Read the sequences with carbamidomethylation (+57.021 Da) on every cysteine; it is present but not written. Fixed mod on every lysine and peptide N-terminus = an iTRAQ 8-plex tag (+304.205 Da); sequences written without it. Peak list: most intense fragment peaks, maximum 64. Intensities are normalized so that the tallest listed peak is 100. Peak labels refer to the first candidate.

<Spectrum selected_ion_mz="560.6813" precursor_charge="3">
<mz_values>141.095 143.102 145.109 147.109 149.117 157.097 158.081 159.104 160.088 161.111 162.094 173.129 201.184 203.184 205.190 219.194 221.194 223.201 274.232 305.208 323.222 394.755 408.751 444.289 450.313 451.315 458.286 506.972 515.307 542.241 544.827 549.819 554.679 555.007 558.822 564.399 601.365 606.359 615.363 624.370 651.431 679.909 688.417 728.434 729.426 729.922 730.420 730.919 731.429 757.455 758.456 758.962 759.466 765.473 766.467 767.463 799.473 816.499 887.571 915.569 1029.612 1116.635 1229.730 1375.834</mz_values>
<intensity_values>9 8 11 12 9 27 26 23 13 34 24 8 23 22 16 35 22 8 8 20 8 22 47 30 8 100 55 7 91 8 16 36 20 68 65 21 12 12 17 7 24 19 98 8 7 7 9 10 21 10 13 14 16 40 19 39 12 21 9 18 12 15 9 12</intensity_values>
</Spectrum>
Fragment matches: 451.315: y1 | 564.399: y2 | 651.431: y3 | 765.473: y4 | 816.499: b5 | 408.751: b5++ | 915.569: b6 | 458.286: b6++ | 1029.612: b7 | 515.307: b7++ | 1116.635: b8 | 558.822: b8++ | 1229.730: b9 | 615.363: b9++ | 728.434: b4-NH3 | 799.473: b5-NH3 | 549.819: b8-H2O++ | 606.359: b9-H2O++ | 887.571: a6 | 554.679: p-H2O+++ | 555.007: p-NH3+++
Top hit: LRGNAVNSIK [98%]
Elemental formula: C59[13C]14H130N22[15N]2O20 | Monoisotopic mass: 1679.0304 Da | Precursor mass error: -4.9 ppm | Matched intensity: 47% | Bond coverage: 5 of 9 | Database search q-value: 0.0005 | Source protein: Violaxanthin deepoxidase (VDE, B7FUR6) | Location: 394-403 | Species: Phaeodactylum tricornutum | Measured neutral mass: 1679.022 Da | Order not shown by the fragments: L1-A5

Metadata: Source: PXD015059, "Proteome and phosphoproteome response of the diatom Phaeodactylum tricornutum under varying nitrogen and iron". Material from Phaeodactylum tricornutum was analysed. Trypsin digestion, iTRAQ 8-plex labelling, fractionation, IMAC phosphopeptide enrichment for phospho runs, LC-MS/MS on LTQ Orbitrap Velos or Velos Pro. Conditions of this sample: material: cells. The digest was prepared with trypsin. Acquisition was done on LTQ Orbitrap Velos.